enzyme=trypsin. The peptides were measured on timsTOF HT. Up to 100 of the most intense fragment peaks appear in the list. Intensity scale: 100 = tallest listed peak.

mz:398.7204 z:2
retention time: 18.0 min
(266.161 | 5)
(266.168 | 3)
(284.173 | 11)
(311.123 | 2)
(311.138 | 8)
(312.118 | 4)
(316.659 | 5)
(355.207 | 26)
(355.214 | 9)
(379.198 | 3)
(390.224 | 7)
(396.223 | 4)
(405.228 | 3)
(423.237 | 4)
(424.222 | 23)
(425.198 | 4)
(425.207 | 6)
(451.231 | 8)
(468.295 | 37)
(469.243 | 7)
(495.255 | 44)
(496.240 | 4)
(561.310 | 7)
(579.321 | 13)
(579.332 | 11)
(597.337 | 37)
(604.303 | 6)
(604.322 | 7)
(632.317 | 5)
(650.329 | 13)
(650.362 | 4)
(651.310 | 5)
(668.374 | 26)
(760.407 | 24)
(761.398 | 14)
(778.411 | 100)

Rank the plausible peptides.
QAELAHK
Certainty: 99%
Next best: none

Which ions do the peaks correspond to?
266.161 is y2-H2O; 284.173 is y2; 311.138 is b3-H2O; 312.118 is b3-NH3; 316.659 is b6-H2O++; 355.207 is y3; 424.222 is b4-H2O; 425.207 is b4-NH3; 451.231 is int(ELAH); 468.295 is y4; 495.255 is b5-H2O; 496.240 is b5-NH3; 597.337 is y5; 632.317 is b6-H2O; 650.329 is b6; 650.362 is y6-H2O; 668.374 is y6

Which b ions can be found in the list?
b6.

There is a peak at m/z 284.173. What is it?
m/z 284.173 is assigned as y2, that is, the last 2 residues (HK), charge 1+.

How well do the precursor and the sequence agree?
The error is +2.9 ppm, given a calculated m/z of 398.7192.

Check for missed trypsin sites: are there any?
Count: 0.